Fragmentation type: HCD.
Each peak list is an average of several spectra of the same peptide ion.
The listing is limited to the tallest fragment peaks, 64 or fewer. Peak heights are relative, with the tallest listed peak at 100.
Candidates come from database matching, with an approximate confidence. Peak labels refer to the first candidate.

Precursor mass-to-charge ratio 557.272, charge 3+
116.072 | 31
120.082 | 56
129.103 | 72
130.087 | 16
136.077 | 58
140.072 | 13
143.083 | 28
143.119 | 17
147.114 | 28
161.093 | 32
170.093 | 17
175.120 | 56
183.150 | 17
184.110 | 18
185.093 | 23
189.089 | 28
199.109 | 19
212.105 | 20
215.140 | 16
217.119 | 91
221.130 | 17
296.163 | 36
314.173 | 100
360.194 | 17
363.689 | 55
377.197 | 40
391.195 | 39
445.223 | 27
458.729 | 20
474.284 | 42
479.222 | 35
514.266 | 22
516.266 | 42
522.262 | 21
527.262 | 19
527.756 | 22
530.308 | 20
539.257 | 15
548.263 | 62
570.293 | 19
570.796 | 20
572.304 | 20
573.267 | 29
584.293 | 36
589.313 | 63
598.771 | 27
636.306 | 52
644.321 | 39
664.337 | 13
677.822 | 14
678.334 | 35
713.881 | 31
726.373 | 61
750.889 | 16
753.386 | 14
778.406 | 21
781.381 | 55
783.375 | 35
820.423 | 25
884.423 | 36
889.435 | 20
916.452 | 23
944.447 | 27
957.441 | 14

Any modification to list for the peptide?
No.

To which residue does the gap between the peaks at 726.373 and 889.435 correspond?
Here the gap is 163.062, a match for tyrosine (Y) with its residue mass of 163.063.

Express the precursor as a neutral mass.
The expression (m/z − 1.00728) × 3 evaluates to 1668.794 Da.

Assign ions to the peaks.
175.120 y1+ +R, 474.284 y3+ +WL, 589.313 y4+ +D, 726.373 y5+ +H, 363.689 y5++, 889.435 y6+ +Y, 445.223 y6++, 644.321 b5+, 781.381 b6+ +H, 391.195 b6++, 944.447 b7+ +Y, 598.771 b9++ +HD, 753.386 a6+, 916.452 a7+, 136.077 Imm-Y

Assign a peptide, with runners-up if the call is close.
1) MNRIEHYHDWLR - 99%

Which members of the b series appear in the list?
b5, b6, b7 and b9.

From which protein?
Protein YciE (yciE, P21363), residues 1 to 12.

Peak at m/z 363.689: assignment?
Ion: y5++. m/z: 363.689. Corresponds to the last 5 residues (HDWLR), charge 2+.